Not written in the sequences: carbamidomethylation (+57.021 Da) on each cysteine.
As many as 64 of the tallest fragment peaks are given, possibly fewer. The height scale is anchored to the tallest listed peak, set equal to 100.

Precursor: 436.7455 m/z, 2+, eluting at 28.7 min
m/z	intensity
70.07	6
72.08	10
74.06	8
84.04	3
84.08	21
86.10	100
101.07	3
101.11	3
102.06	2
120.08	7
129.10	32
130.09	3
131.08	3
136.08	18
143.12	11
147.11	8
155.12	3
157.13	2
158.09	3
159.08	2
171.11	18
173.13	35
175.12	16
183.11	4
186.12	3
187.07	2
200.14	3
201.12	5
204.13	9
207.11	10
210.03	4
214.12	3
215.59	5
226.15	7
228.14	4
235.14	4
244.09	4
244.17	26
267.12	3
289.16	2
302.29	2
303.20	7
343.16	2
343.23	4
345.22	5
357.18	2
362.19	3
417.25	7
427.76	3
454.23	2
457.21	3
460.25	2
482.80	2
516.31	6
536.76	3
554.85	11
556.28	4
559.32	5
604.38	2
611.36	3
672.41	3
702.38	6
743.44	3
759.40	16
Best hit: LGGEVNVGK
ID confidence: 99%
Modified residues: none; Chemical formula: C37H65N11O13; Theoretical neutral mass: 871.4763 Da; Precursor error: +0.1 ppm; Explained intensity: 55%; Bond coverage: 8 of 8; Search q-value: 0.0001; Species: Ectocarpus siliculosus; Measured neutral mass: 871.476 Da
Matched peaks:
86.10 → immonium L/I
129.10 → y1-H2O
84.08 → immonium K-NH3
171.11 → b2
759.40 → y8
143.12 → a2
72.08 → immonium V
204.13 → y2
147.11 → y1
417.25 → y4
303.20 → y3
702.38 → y7
516.31 → y5
228.14 → b3
244.09 → internal GGE
186.12 → y2-H2O
200.14 → a3
214.12 → internal VN
84.04 → immonium E-H2O
101.11 → immonium K
130.09 → y1-NH3
102.06 → immonium E
357.18 → b4
343.16 → internal EVN
159.08 → internal GE-CO
187.07 → internal GE
Likely interfering peptide: KAIVDGLR (2+, m/z 436.27): y1 175.12, y3 345.22, y4 460.25, y5 559.32, y6 672.41, y7 743.44

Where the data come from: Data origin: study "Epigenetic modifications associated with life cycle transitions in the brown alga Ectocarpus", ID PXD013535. This sample is of Ectocarpus siliculosus origin. Recorded for this sample: strain: Ec32; material: histones from isolated nuclei; extract: acid-extracted histones, SDS-PAGE gel band, protease digest. Digestion of the proteins employed trypsin. Which instrument and fragmentation? Q Exactive HF-X and HCD.